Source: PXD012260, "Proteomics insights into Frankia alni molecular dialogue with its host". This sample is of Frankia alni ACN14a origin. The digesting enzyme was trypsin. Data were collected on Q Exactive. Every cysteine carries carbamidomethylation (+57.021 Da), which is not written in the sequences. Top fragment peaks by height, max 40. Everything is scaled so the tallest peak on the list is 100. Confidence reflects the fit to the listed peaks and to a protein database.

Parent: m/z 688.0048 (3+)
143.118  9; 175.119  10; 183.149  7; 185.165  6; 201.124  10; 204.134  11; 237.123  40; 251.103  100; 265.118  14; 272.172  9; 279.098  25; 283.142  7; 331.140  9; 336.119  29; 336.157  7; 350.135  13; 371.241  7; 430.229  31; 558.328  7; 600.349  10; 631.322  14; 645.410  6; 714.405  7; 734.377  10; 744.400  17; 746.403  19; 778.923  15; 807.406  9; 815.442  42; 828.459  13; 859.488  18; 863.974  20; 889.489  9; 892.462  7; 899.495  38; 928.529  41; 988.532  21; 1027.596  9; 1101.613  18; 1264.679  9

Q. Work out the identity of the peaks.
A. 204.13: y2+, 430.23: y4+, 558.33: y5+, 746.40: y7+, 859.49: y8+, 988.53: y9+, 1101.61: y10+, 1264.68: y11+, 807.41: y14++, 892.46: y16++, 279.10: b2+, 336.12: b3+, 251.10: a2+, 201.12: int. LS, 350.14: int. SDF

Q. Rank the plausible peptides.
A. DYGLSDFYLELSTKPEGK [99%]

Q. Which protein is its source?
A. Threonine--tRNA ligase (thrS, Q0RFD7), residues 463 to 480.

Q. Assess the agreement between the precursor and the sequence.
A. The calculated value is m/z 688.0054, and the resulting error is -0.8 ppm.

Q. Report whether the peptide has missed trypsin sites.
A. Count: 0.